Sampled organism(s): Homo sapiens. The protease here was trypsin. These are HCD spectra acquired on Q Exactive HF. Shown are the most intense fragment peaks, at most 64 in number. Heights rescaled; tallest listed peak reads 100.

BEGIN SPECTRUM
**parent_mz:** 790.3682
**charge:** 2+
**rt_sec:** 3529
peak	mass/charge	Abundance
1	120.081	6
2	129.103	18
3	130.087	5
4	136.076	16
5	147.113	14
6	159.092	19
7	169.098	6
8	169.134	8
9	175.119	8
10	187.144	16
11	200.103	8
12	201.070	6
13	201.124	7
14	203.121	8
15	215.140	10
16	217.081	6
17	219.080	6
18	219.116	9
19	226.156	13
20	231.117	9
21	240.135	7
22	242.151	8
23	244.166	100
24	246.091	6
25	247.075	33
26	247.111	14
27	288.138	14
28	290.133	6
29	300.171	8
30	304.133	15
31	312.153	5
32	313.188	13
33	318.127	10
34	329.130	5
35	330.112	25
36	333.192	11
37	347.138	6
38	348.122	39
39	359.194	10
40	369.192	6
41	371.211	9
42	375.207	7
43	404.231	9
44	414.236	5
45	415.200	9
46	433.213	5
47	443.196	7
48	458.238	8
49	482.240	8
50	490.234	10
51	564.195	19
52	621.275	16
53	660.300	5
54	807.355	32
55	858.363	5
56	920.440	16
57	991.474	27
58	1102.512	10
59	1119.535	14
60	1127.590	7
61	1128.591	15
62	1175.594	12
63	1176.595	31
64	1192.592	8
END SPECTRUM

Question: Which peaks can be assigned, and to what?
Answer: y_1-H2O (129.10), y_1-NH3 (130.09), y_1 (147.11), imm. W (159.09), internal-TL-CO (187.14), internal-QA (200.10), internal-TL (215.14), internal-N(+0.98)T (217.08), a_2 (219.08), y_2-H2O (226.16), internal-LQ (242.15), y_2 (244.17), b_2 (247.08), internal-WM-CO (290.13), internal-IW (300.17), internal-LQA (313.19), internal-WM (318.13), b_3-H2O (330.11), b_3 (348.12), y_3 (359.19), internal-AIW (371.21), internal-TLQA (414.24), b_4-H2O (443.20), y_4 (490.23), internal-WMMD (564.20), y_5 (621.28), b_6 (660.30), y_6 (807.36), y_7 (920.44), y_8 (991.47), y_9-NH3 (1102.51), y_9 (1119.54)

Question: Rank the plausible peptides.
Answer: MN(+0.98)TLQAIWMMDPK 95%